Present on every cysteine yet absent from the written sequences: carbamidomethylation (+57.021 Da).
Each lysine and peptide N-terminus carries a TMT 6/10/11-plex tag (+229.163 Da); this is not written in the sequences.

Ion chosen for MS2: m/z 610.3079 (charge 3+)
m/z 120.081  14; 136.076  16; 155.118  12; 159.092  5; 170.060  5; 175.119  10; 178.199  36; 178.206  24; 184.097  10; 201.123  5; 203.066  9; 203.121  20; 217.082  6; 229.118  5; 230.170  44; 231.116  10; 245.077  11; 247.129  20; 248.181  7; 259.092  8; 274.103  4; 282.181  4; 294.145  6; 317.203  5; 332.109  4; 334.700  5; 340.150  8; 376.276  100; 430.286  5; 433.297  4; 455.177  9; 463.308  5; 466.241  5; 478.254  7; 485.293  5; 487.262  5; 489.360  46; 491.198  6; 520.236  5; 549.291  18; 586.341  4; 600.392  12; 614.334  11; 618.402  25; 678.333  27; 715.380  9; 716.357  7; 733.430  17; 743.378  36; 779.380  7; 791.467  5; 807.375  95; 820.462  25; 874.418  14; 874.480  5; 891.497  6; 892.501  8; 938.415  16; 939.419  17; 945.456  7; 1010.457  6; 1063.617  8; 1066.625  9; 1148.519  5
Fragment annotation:
376.28	y1+
489.36	y2+
618.40	y3+
733.43	y4+
820.46	y5+
891.50	y6+
478.25	b2+
549.29	b3+
678.33	b4+
807.38	b5+
938.42	b6+
600.39	y3-H2O+
874.48	y6-NH3+
485.29	b3-CH4SO+
614.33	b4-CH4SO+
743.38	b5-CH4SO+
874.42	b6-CH4SO+
945.46	b7-CH4SO+
779.38	a5+
203.07	internal SD
217.08	internal DE-CO
245.08	internal DE
259.09	internal EE
274.10	internal ASD
332.11	internal SDE
230.17	intact tag
939.42	b6+ iso1
Likeliest peptide: M(ox)TAEEMASDELK
How sure: almost certain
Runners-up: none close
PTMs: oxidation on M1
Bonds covered: 10 of 11
Protein: Transcription elongation factor A protein 1 (Tcea1, P10711)
Organism: Mus musculus
Neutral mass: 1827.902 Da
Residues whose order the peaks leave open: M1-T2

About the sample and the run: Source species: Mus musculus. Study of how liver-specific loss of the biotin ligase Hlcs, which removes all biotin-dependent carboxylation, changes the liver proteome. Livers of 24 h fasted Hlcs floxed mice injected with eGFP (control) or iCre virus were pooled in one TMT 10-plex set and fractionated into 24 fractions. Conditions of this sample: run type: fraction series; material: liver; genotype: Hlcs floxed; time: 24 h fasted; tmt mix: eGFP-injected control and iCre-injected Hlcs liver knockout; fraction: 11. Enzyme: trypsin. Instrument: Orbitrap Fusion Lumos, HCD.